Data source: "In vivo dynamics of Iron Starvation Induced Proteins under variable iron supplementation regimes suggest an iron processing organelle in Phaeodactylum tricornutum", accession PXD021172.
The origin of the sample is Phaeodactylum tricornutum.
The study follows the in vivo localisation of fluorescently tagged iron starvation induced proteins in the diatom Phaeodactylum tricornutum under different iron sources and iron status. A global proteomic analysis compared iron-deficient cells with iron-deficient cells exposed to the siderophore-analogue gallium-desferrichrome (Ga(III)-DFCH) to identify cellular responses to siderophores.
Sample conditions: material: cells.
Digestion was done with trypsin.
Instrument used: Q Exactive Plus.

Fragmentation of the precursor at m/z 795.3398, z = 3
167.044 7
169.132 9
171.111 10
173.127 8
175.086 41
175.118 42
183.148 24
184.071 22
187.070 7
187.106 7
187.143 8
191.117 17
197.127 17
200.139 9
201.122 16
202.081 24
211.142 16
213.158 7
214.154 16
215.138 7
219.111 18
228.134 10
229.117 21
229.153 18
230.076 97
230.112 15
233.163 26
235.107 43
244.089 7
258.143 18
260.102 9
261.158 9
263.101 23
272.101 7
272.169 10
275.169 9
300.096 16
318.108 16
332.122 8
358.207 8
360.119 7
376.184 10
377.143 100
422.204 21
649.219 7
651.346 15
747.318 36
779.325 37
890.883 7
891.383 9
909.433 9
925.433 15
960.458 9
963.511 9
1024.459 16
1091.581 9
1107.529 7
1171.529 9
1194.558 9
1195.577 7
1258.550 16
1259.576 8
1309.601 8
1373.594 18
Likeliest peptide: NDFIDFGW(ox)DSFDEETKM(ox)QK (confidence 70%); none of these (confidence 30%)
Precursor neutral mass: 2382.998 Da
Peaks accounted for: 202.08 -> a2; 230.08 -> b2; 258.14 -> y2-NH3; 275.17 -> y2; 358.21 -> y3-CH4SO; 360.12 -> b3-NH3; 376.18 -> int. DFI; 377.14 -> b3; 422.20 -> y3; 651.35 -> y5; 779.33 -> y12-H2O++; 909.43 -> y7; 960.46 -> y8-CH4SO; 1024.46 -> y8; 1107.53 -> y9-CH4SO; 1171.53 -> y9; 1194.56 -> y10-CH4SO; 1258.55 -> y10; 1373.59 -> y11